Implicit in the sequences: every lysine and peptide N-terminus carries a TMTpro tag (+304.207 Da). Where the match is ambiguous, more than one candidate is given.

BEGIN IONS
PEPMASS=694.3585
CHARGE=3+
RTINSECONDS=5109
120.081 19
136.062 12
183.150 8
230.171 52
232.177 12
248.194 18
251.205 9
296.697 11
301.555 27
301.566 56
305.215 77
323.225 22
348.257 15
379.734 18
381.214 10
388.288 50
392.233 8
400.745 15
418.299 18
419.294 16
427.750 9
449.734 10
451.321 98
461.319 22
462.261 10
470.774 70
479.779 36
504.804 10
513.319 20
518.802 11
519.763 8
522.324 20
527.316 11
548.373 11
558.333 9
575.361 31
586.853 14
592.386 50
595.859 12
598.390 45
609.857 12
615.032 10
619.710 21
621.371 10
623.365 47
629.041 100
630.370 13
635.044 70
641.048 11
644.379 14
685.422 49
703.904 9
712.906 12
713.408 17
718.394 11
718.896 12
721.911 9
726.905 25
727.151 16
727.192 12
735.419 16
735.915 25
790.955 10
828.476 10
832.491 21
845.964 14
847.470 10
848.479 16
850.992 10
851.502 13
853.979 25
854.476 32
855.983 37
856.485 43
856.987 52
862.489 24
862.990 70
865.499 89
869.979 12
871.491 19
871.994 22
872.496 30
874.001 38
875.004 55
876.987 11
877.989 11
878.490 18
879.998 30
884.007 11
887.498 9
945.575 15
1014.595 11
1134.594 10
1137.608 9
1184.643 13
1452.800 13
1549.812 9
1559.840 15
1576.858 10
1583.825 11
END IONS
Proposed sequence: RNS[+79.9663]RAS[+79.9663]LFSFK
Conf.: 99%
Other possibilities: none found
Modifications: phosphorylation on S3 and phosphorylation on S6
Cleavages seen: 8 of 10
Taxon: Mus musculus
Order not fixed by the main ion series: S3-R4, A5-S6
Assignments: [(120.08, "F immonium"), (305.22, "whole tag"), (400.75, "b(4)-H3PO4^2+"), (449.73, "b(4)^2+"), (451.32, "y(1)"), (461.32, "b(1)"), (519.76, "b(6)-H3PO4^2+"), (558.33, "b(2)-NH3"), (575.36, "b(2)"), (598.39, "y(2)"), (621.37, "y(8)-H3PO4^2+"), (644.38, "b(3)-H3PO4"), (685.42, "y(3)"), (832.49, "y(4)"), (945.58, "y(5)"), (1014.60, "y(6)-H3PO4")]

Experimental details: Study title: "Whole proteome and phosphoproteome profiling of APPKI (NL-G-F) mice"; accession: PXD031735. Sampled organism(s): Mus musculus. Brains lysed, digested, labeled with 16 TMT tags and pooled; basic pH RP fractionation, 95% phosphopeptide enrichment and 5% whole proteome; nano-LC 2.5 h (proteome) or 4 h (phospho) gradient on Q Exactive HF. Recorded for this sample: material: brain. Enzymatic digestion was performed using trypsin. The instrument in this experiment was Q Exactive HF; ions were fragmented by HCD.